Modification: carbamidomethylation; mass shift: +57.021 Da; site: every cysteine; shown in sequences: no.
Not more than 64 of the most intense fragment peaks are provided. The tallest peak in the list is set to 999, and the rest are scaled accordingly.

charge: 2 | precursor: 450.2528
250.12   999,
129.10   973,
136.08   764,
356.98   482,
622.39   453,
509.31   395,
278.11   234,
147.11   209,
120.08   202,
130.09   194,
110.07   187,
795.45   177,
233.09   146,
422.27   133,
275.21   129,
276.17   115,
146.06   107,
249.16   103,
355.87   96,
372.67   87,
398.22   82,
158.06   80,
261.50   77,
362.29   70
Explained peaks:
147.11	y1
275.21	y2
422.27	y3
509.31	y4
622.39	y5
278.11	b2
129.10	y1-H2O
130.09	y1-NH3
250.12	a2
276.17	int. FK
120.08	imm(F)
136.08	imm(Y)
Peptide call: NYISFKK (98%)
Mods: none
Precursor mass error: -0.2 ppm
Bonds covered: 5 of 6
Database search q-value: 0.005
Order not fixed by the main ion series: N1-Y2

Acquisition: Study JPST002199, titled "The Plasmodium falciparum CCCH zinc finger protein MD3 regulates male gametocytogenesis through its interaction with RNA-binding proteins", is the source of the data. Sample details: organism: Plasmodium falciparum. The digest was prepared with trypsin. Fragmentation used: HCD.